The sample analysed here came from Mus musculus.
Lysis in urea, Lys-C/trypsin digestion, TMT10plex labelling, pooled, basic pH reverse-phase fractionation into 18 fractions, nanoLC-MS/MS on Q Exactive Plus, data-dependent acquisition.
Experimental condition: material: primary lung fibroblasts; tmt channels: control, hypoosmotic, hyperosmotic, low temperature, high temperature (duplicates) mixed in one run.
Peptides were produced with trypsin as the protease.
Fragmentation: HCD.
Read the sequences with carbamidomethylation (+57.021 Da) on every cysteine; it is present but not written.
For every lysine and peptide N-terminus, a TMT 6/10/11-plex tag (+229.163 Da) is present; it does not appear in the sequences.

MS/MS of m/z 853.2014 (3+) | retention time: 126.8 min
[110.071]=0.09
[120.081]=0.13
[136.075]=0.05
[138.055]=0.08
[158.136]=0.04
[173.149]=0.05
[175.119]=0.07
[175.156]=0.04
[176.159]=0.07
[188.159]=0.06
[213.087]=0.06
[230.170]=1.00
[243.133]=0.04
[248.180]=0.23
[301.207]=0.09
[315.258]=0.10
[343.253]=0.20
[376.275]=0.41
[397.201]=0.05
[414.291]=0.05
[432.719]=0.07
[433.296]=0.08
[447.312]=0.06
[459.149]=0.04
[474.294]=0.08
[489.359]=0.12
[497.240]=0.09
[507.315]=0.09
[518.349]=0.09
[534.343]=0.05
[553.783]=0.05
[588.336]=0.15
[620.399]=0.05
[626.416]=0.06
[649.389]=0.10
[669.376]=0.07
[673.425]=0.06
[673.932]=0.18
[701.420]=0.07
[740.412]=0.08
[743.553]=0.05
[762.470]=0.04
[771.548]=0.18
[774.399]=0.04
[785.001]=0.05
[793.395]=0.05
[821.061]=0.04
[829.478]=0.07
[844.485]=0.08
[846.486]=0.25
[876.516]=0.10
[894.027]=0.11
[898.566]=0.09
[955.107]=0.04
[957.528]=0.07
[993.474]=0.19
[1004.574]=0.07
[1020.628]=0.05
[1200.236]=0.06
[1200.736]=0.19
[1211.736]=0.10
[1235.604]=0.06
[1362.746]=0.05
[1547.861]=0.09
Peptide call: ALKPEVDKLNIMAAK
Probability: 0.99
Alternatives: none
Modified residues: only the fixed ones
Calculated monoisotopic mass: 2556.5848 Da
Precursor mass error: -1.0 ppm
Intensity explained: 42%
Cleavages seen: 11 of 14
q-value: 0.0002
Protein match: Catenin alpha-1 (Ctnna1, P26231)
Residues: 179-193
Organism: Mus musculus
Precursor neutral mass: 2556.582 Da
Interpreted peaks: 376.28 is y1, 447.31 is y2, 518.35 is y3, 649.39 is y4, 762.47 is y5, 876.52 is y6, 673.93 is y8++, 894.03 is y12++, 301.21 is b1, 414.29 is b2, 771.55 is b3, 1211.74 is b7, 785.00 is b8++, 898.57 is b10++, 955.11 is b11++, 1020.63 is b12++, 743.55 is a3, 230.17 is intact tag